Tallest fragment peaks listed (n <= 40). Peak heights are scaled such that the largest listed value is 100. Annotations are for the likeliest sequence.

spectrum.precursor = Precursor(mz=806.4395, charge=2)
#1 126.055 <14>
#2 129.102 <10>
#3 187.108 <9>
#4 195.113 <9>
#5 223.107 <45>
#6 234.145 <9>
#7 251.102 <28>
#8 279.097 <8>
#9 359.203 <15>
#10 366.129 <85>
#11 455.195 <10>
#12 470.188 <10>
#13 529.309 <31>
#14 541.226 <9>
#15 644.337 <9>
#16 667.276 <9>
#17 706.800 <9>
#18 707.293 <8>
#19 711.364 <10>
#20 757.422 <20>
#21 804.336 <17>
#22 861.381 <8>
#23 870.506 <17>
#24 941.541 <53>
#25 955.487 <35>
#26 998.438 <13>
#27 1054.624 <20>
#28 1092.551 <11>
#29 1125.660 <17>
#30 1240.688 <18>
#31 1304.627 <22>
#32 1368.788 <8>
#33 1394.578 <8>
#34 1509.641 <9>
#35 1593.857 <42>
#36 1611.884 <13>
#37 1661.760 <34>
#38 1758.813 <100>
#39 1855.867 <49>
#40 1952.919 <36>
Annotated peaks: y3 = 359.203 | b4-17 = 470.188 | y5 = 529.309 | b5-17 = 541.226 | y6 = 644.337 | y7 = 757.422 | y8 = 870.506 | y9 = 941.541 | y10 = 1054.624 | y11 = 1125.660 | y12 = 1240.688 | y13 = 1368.788
Rank 1: QDKDAIAILDGIPSR
How sure: almost certain, 99%
Competing matches: nothing close
Modifications: none
Formula: C69H118N20O24
Calculated monoisotopic mass: 1610.8628 Da
Precursor mass error: +1.0 ppm
Bonds covered: 10 of 14
Observed mass: 1610.864 Da

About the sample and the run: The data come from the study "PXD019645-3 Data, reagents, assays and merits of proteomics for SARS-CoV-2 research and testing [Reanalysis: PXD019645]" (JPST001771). Sample details: material: cells. Protease: trypsin. The instrument in this experiment was Orbitrap Fusion Lumos.